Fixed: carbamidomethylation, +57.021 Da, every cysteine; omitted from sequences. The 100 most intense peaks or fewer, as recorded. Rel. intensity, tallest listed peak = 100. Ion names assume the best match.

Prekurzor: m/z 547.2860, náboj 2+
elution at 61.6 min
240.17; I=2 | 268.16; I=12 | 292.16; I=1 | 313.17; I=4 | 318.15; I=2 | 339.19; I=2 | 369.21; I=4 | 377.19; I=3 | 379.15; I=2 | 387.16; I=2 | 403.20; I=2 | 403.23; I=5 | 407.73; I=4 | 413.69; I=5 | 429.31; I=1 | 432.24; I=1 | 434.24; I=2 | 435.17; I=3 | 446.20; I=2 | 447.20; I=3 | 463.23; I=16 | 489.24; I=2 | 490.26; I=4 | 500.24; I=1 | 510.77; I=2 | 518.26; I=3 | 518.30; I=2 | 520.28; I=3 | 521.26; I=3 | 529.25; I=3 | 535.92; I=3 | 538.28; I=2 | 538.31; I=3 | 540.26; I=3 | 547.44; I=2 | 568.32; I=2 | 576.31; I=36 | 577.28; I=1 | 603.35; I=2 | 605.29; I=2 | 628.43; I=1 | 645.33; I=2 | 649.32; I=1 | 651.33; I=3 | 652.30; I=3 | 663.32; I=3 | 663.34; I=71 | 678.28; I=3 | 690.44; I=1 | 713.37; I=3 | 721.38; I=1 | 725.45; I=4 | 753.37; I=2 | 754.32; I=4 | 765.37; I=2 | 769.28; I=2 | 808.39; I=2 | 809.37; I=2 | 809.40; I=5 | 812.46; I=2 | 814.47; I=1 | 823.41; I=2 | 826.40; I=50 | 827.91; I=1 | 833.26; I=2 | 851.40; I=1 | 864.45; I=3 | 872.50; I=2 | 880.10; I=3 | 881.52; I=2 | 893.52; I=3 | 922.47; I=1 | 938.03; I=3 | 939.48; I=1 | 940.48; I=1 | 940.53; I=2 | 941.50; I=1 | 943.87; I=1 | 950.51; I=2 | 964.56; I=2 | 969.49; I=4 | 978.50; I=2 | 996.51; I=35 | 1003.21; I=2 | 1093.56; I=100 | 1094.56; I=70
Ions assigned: 463.23 [y(4)], 576.31 [y(5)], 663.34 [y(6)], 826.40 [y(7)], 939.48 [y(8)], 996.51 [y(9)], 268.16 [b(3)], 518.26 [b(5)], 446.20 [y(4)-NH3], 645.33 [y(6)-H2O], 808.39 [y(7)-H2O], 809.37 [y(7)-NH3], 922.47 [y(8)-NH3], 978.50 [y(9)-H2O], 240.17 [a(3)], 490.26 [a(5)], 538.28 [precursor-H2O 2+], 1093.56 [precursor], 940.48 [y(8) isotope], 1094.56 [precursor isotope]
Peptide: PGIYSLSNSR 99%
Calculated mass: 1092.5564 Da
Explained intensity: 73%
Bond coverage: 6 of 9
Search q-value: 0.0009
Source protein: SusC-like TonB-dependent receptor (Fjoh_0403, A5FMY7)
Protein positions: 609-618
Organism: Flavobacterium johnsoniae
Precursor neutral mass: 1092.557 Da
Stretches of unproven order: S7-R10

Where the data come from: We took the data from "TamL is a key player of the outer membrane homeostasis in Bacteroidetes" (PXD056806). Species of origin: Flavobacterium johnsoniae. Sample conditions: medium: CYE medium. Protein cleavage by trypsin. Spectrometer: timsTOF Pro.